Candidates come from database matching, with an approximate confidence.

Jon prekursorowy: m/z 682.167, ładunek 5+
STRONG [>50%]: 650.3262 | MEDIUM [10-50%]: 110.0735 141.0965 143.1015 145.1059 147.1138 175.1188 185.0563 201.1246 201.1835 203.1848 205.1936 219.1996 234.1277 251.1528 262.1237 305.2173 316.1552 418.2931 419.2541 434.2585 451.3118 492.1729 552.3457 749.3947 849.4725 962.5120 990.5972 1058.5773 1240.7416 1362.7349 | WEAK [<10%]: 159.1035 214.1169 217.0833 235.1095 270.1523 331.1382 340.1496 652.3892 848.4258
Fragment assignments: y1 +K(+304.21) 451.3118, y6 990.5972, y7++ +L 552.3457, y8 +H 1240.7416, b1 +(+304.21)-E 434.2585, b3 +TD 650.3262, b4 +V 749.3947, b6 +VN 962.5120, int(NFDD) 492.1729, imm. H 110.0735
Top candidate: (+304.21)-ETDVVNFDDIASSENLLHLTANRPK(+304.21)
Confidence: 90%
Other contenders: none
Modifications: an iTRAQ 8-plex tag on the N-terminus and an iTRAQ 8-plex tag on K25; Intensity explained: 39%; Measured neutral mass: 3405.799 Da; Stretches of unproven order: T2-D3, V5-N6, F7-L17, T20-P24

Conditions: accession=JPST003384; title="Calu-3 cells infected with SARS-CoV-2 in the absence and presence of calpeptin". In terms of species, the sample is from Homo sapiens. Sample details: strain: Calu-3; material: cells. Proteolytic enzyme: trypsin. The spectra were recorded on TripleTOF 5600.